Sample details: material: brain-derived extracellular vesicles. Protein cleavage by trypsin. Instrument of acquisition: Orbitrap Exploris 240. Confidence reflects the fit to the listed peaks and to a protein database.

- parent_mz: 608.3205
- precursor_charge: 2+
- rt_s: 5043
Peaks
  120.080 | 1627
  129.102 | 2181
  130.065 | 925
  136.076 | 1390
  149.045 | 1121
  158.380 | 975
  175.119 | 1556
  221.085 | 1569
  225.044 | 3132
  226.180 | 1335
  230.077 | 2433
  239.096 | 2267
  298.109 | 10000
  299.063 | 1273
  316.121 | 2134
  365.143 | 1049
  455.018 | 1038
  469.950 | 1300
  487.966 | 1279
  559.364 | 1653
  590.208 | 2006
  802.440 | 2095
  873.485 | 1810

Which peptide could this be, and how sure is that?
DNLAQDLGTLR
Probability correct: 0.99

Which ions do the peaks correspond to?
230.077 b2+
802.440 y7+
873.485 y8+
175.119 y1+

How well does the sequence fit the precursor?
The calculated m/z comes out at 608.3200, for an error of +0.8 ppm.

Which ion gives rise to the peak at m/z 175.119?
m/z 175.119 is assigned as y1+, that is, the last residue (R), charge 1+.

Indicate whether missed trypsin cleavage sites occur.
The peptide contains none.